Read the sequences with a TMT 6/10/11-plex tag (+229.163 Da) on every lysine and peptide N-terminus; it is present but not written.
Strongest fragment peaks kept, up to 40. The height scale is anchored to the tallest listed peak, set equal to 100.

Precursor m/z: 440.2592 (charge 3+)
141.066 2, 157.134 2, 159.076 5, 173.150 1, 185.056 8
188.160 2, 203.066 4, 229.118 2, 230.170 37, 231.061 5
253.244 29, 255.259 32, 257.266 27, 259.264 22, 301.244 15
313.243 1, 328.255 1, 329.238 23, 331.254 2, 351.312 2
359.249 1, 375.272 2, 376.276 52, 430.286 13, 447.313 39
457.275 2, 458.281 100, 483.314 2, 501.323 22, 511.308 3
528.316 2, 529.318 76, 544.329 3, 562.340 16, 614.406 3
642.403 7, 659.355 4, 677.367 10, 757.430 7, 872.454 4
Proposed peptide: VEAIDDAK (confidence 99%)
Precursor error: +0.9 ppm | Intensity explained: 76% | Bonds covered: 7 of 7 | Precursor neutral mass: 1317.756 Da | Residues whose order the peaks leave open: none
Peak labels:
internal-DD-CO 203.066
internal-ID 229.118
tag ion 230.170
internal-DD 231.061
a1 301.244
b1 329.238
y1-NH3 359.249
y1 376.276
a2 430.286
y2 447.313
b2 458.281
a3 501.323
b3-H2O 511.308
b3 529.318
y3-H2O 544.329
y3 562.340
a4 614.406
b4 642.403
y4-H2O 659.355
y4 677.367
b5 757.430
b6 872.454

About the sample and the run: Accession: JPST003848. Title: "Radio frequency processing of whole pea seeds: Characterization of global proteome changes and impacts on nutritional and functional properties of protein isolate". Sample origin: Lathyrus oleraceus subsp. oleraceus. The sample: material: seed protein isolate. Proteolytic enzyme: trypsin. Mass spectrometer: Q Exactive.